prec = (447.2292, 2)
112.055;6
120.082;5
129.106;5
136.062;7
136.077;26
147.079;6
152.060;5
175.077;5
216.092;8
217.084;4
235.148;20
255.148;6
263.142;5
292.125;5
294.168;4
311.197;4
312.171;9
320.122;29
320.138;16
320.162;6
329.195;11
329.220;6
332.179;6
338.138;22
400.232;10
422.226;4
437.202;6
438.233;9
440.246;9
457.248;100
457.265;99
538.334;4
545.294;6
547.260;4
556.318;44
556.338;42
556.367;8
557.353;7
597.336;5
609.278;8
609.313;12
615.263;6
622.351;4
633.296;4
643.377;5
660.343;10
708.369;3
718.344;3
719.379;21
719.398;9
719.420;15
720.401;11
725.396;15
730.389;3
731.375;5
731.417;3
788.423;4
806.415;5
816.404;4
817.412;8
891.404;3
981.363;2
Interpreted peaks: 329.195 y3 | 400.232 y4 | 457.248 y5 | 556.318 y6 | 719.379 y7 | 806.415 y8 | 175.077 b2 | 338.138 b3 | 437.202 b4 | 255.148 y2-17 | 312.171 y3-17 | 788.423 y8-18 | 320.122 b3-18 | 547.260 b6-18 | 147.079 a2 | 438.233 precursor-18^2 | 235.148 internal-YV-28 | 263.142 internal-YV | 320.162 internal-YVG | 136.077 immonium Y
Rank 1: SSYVGAGPR, near certain, 99%
Modified residues: none | Explained intensity: 47% | Precursor neutral mass: 892.444 Da | Order not fixed by the main ion series: G7-R9

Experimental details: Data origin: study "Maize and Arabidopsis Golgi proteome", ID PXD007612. Organisms in this study: Arabidopsis thaliana and Zea mays. Proteolysis was carried out with trypsin. Acquisition instrument: TripleTOF 5600.